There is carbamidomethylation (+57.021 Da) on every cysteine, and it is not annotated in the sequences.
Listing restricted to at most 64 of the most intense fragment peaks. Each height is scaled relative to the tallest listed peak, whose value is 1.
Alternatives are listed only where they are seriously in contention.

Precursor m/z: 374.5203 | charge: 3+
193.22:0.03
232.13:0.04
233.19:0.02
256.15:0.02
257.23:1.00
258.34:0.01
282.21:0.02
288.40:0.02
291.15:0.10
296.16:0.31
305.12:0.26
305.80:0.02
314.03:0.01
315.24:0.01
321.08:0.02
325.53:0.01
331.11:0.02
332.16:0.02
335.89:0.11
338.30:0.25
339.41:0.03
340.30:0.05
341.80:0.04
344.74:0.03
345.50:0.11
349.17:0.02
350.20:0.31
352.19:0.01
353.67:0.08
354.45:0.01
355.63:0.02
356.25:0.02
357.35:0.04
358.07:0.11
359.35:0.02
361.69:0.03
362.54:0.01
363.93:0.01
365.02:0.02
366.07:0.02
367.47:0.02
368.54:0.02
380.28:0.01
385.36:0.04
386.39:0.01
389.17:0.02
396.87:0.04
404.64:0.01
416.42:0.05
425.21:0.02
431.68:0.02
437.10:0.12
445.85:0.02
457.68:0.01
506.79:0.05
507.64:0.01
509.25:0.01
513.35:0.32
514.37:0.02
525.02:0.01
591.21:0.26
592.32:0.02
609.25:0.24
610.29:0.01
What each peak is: y2 232.13 | y4 416.42 | y5 513.35 | y5^2+ 257.23 | b5 609.25 | b6^2+ 353.67 | b8^2+ 445.85 | b5-H2O 591.21 | b5-H3PO4^2+ 256.15 | b5-H2O^2+ 296.16 | b8-H3PO4^2+ 396.87 | b5^2+ or b6-H3PO4^2+ 305.12 | y3 or b6-NH3^2+ 345.50 | b8-H2O^2+ or b8-NH3^2+ 437.10 | y5 isotope 514.37 | b5-H2O isotope 592.32 | b5 isotope 610.29
Possible sequences:
- TRS[+79.9663]PSPALGR	good
- T[+79.9663]RSPSPALGR	speculative
Too few site-determining ions to place the modification firmly.
Formula: C43H77N16O17P
Calculated monoisotopic mass: 1120.5390 Da
Intensity explained: 63%
Bond coverage: 3 of 9
Precursor neutral mass: 1120.539 Da

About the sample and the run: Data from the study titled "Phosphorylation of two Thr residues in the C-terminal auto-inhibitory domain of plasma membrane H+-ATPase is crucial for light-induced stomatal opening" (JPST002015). Biological source: Arabidopsis thaliana. Enzyme used for proteolysis: trypsin. Mass spectrometer used: LTQ Orbitrap. Expect fragment mass errors of up to 0.5 m/z.